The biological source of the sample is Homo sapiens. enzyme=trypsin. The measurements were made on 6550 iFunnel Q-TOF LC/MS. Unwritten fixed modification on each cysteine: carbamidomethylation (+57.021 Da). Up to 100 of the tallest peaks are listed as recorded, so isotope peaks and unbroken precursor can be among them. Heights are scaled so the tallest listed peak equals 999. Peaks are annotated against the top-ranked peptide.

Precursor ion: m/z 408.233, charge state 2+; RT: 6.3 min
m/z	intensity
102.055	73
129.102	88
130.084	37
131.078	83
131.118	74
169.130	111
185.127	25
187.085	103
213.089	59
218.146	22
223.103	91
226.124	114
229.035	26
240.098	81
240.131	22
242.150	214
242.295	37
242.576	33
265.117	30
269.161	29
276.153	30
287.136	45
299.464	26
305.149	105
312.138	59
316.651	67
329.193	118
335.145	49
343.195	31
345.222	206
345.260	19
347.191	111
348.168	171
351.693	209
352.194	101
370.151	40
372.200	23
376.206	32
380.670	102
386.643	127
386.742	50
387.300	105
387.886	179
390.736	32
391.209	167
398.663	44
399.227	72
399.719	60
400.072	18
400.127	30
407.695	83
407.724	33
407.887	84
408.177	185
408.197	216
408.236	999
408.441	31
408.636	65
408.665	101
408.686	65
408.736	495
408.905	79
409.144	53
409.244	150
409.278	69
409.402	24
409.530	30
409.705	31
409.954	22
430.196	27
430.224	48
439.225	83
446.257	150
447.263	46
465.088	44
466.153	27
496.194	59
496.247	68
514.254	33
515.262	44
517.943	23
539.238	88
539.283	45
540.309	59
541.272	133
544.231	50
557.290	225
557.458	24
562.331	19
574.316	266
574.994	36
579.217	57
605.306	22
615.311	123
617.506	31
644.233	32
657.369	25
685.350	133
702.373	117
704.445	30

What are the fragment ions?
276.153 → y2+ +EK
347.191 → y3+ +A
446.257 → y4+ +V
574.316 → y5+ +Q
702.373 → y6+ +Q
351.693 → y6++
242.150 → b2+ +LQ
540.309 → b5+ +QVA
129.102 → y1-H2O+
130.084 → y1-NH3+
557.290 → y5-NH3+
685.350 → y6-NH3+
399.227 → prec-H2O++
399.719 → prec-NH3++
102.055 → E immonium
352.194 → y6++ iso1
447.263 → y4+ iso1

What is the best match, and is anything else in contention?
LQQVAEK
Confidence in the match: secure
Competing matches: none

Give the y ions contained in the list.
y2, y3, y4, y5 and y6.

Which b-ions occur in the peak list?
b2 and b5.